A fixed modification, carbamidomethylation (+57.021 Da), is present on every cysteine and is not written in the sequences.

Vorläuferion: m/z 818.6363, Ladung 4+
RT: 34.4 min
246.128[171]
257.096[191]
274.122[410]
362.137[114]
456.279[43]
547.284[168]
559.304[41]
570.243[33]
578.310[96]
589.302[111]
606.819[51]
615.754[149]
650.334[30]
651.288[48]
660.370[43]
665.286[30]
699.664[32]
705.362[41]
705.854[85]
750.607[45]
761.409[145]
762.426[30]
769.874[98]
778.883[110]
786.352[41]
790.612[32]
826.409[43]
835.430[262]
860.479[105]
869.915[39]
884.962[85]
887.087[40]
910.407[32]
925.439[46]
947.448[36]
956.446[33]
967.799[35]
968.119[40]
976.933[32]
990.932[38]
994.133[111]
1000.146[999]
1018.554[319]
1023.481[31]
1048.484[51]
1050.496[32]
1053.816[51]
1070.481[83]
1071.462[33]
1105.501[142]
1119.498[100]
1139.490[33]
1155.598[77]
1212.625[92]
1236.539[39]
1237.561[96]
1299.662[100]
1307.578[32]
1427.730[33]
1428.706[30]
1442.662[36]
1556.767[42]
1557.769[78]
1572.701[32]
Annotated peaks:
246.13	a2+
274.12	b2+
547.28	y5+
578.31	y11++
606.82	y12++
650.33	y13++
660.37	y6+
705.36	y14-H2O++
705.85	y14-NH3++
761.41	y7+
769.87	y15-H2O++
778.88	y15++
826.41	y16-H2O++
835.43	y16++
860.48	y8+
884.96	y17++
956.45	y18-NH3++
967.80	y26+++
1000.15	y27+++
1018.55	y10+
1050.50	y20++
1155.60	y11+
1212.63	y12+
1299.66	y13+
1427.73	y14+
1442.66	y26-NH3++
1556.77	y15+
Potential peptides:
1. ICPQDRLCEGNCVIEQSGHGTVTIGSVER, secure
Modifications: only the fixed ones; Molecular formula: C132H219N43O48S3; Precursor error: -0.6 ppm; Matched intensity: 63%; Backbone bonds with an ion: 15 of 28; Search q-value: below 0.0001; Source protein: Glutamate synthase (NADPH) small chain GltD (gltD, A0A0H3CCY2); Protein positions: 97-125; Organism: Caulobacter vibrioides; Residues the ladder does not order: I1-C2, Q4-E9, G10-C12, G20-T21, G25-R29
Probably mixed in: GALSAMGMDNVSAAGAGR [z=2] - y7+ 589.30, y11+ 1048.48, y12+ 1105.50, y13+ 1236.54, y14+ 1307.58

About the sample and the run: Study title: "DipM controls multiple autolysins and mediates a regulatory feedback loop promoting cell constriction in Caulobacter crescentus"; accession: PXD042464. Sample source (organism): Caulobacter vibrioides. Recorded for this sample: strain: NA1000 derivative; material: cells; extract: anti-FLAG co-immunoprecipitation after formaldehyde crosslinking. The digesting enzyme was trypsin. Acquired on Q Exactive Plus with HCD.